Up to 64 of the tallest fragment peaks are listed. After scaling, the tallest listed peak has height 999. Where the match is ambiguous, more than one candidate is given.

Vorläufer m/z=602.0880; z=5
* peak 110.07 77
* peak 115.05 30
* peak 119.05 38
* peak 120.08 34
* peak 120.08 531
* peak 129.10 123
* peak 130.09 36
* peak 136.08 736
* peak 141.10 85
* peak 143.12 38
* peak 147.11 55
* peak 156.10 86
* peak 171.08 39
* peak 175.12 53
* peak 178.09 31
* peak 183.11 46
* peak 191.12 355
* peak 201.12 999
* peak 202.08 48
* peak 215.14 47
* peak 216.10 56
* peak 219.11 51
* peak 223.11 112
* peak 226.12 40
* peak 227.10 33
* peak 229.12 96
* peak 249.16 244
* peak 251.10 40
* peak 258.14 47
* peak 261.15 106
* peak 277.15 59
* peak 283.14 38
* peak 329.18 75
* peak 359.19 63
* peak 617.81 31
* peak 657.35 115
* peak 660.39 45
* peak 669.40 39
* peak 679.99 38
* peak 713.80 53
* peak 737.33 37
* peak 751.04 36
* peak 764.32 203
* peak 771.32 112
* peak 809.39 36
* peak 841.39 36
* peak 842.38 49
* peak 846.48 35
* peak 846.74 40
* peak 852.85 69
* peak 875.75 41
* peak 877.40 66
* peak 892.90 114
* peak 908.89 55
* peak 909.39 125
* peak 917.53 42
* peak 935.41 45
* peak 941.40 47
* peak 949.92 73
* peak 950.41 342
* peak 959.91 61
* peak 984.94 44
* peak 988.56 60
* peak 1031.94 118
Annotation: Y immonium 136.08, F immonium 120.08, a2 191.12, y1-18 129.10, y6 657.35, y2 261.15, H immonium 110.07, y6^2 329.18, y1 147.11, b2 219.11, y24^3 875.75, y23^3 846.74, y18^3 679.99, y1-17 130.09, y11^2 617.81
Call: AFYSNSSLVHLQAGHC[+57.0215]PHDEVPEAVNK [fairly confident]
Monoisotopic mass: 3005.4090 Da; Error: -1.8 ppm; Matched intensity: 36%; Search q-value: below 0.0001; Neutral mass: 3005.404 Da; Order not fixed by the main ion series: A1-F2, N5-V9, H10-C16, P17-V21, P22-V25

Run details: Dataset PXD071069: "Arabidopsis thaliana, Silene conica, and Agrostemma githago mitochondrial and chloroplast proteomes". Experimental condition: organism: Arabidopsis thaliana; strain: Col-0; material: purified chloroplasts from rosette leaves; time: about 9 weeks after sowing; medium: potting mix, short day (10 h light); extract: PreOmics iST lysis, S-trap tryptic digest. The sample was digested using trypsin. Precursors were fragmented using HCD; instrument: Q Exactive HF.